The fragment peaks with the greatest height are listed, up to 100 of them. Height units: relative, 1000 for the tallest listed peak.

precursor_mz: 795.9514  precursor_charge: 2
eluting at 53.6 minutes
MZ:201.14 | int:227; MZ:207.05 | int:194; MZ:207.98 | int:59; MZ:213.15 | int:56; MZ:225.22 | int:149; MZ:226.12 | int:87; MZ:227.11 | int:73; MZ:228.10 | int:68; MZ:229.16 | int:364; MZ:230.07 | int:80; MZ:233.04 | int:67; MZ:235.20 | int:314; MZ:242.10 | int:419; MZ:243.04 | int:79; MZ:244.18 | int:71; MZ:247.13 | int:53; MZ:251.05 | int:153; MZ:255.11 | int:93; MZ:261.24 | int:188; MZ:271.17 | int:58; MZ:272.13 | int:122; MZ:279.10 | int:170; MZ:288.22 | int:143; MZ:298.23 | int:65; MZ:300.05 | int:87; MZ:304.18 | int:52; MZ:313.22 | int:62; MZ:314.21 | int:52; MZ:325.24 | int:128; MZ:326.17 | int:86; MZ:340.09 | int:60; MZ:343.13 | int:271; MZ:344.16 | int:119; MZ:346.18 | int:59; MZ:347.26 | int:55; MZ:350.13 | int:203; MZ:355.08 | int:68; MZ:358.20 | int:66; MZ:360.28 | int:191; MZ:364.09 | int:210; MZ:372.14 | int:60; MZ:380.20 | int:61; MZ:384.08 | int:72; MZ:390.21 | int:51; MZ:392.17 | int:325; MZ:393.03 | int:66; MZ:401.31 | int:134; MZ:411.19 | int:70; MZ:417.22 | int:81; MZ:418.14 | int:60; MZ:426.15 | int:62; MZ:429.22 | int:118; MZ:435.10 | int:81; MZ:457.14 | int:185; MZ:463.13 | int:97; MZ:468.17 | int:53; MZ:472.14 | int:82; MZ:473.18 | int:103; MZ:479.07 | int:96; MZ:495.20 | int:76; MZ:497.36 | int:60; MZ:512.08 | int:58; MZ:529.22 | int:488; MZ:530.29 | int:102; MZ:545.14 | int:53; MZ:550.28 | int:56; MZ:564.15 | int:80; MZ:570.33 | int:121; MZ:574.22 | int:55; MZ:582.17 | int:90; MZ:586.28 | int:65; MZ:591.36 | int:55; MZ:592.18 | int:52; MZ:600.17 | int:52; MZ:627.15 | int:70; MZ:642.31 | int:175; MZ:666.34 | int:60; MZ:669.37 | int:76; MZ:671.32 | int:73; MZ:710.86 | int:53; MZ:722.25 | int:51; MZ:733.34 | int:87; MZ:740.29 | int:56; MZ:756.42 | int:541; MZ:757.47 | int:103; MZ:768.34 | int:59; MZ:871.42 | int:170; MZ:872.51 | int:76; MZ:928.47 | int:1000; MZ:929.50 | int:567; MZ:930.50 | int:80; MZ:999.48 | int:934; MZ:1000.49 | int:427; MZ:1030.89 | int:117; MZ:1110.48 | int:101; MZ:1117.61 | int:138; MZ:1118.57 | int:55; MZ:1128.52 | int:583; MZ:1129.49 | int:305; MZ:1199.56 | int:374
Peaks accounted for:
* 261.24 = y2 +NK
* 360.28 = y3 +V
* 473.18 = y4 +I
* 586.28 = y5 +L
* 733.34 = y6 +F
* 929.50 = y8 +PV
* 1117.61 = y10 +ST
* 242.10 = b2 +LQ
* 343.13 = b3 +T
* 1118.57 = b10
* 225.22 = b2-NH3
* 325.24 = b3-H2O
* 457.14 = b4-NH3
* 930.50 = y8 M+1
Assignment: LQTMSTPVFLIVNK, 0.99
Mods: none
Theoretical neutral mass: 1589.8851 Da
Protein match: GTPase Era (era, P42182)
Position in protein: 112-125
Species: Bacillus subtilis
Observed mass: 1589.888 Da

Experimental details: Sample: Bacillus subtilis subsp. subtilis NCIB 3610 = ATCC 6051 = DSM 10. Experimental condition: strain: NCIB 3610; material: pellicle biofilm cells; time: 28 h. Proteolysis: trypsin. Fragmentation used: HCD. Fragments were measured at unit resolution, so match them within 0.5 m/z.